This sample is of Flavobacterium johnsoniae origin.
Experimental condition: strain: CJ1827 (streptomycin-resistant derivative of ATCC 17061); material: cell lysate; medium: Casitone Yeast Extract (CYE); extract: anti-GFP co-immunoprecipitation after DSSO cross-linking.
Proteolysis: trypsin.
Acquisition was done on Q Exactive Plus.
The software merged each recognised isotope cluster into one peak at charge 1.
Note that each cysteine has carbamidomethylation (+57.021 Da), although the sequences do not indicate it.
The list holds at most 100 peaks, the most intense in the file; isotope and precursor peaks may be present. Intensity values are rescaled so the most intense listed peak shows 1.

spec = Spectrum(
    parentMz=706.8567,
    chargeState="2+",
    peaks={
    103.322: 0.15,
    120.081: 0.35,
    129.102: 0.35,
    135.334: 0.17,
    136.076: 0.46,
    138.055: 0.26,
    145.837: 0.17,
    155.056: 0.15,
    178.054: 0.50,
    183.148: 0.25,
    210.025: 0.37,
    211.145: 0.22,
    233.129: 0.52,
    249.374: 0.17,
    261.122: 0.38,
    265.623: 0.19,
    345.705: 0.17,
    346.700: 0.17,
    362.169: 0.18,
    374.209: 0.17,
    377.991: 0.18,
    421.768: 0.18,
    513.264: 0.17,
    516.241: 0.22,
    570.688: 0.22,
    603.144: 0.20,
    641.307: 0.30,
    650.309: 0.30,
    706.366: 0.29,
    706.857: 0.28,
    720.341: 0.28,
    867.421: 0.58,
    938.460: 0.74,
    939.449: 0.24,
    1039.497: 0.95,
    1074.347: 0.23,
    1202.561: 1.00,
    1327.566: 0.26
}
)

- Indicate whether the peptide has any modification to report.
  No.

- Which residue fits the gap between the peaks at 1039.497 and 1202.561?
  The separation is 163.064, consistent with tyrosine (Y) at residue mass 163.063.

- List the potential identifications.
  LPYTAFANSDSVK, confident

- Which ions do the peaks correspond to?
  - imm F, 120.081
- y1-H2O, 129.102
- imm Y, 136.076
- a2, 183.148
- b2, 211.145
- int. PY-CO, 233.129
- int. PY, 261.122
- int. PYT, 362.169
- b3, 374.209
- y12-H2O 2+, 641.307
- y12 2+, 650.309
- p 2+, 706.857
- y7, 720.341
- y8, 867.421
- y9, 938.460
- y10, 1039.497
- y11, 1202.561

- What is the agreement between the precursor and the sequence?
  The mass error is +0.4 ppm, as the calculated m/z is 706.8564.

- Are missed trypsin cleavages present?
  The peptide contains none.

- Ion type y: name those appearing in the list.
  y7, y8, y9, y10, y11 and y12.